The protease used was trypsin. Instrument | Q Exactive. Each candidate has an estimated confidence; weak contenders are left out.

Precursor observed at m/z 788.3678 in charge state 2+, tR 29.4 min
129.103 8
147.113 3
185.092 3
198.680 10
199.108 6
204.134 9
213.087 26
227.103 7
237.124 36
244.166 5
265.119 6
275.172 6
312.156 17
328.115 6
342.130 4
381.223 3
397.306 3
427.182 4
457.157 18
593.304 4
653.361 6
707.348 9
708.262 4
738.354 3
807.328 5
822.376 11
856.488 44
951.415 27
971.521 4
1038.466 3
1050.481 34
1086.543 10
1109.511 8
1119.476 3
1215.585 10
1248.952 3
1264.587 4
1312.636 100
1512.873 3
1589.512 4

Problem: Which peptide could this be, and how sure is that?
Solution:
* VDPDVVEDNPDHPK (prob. 0.99)

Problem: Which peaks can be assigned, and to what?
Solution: 147.11 -> y1+, 244.17 -> y2+, 381.22 -> y3+, 593.30 -> y5+, 707.35 -> y6+, 822.38 -> y7+, 951.42 -> y8+, 1050.48 -> y9+, 1264.59 -> y11+, 312.16 -> b3+, 427.18 -> b4+, 129.10 -> y1-H2O+, 328.12 -> int DPD
Likely also present: TYPEDDPNKELAGK (2+), giving 204.13 -> y2+, 265.12 -> b2+, 275.17 -> y3+, 856.49 -> y8+, 971.52 -> y9+, 1086.54 -> y10+, 1215.59 -> y11+, 1312.64 -> y12+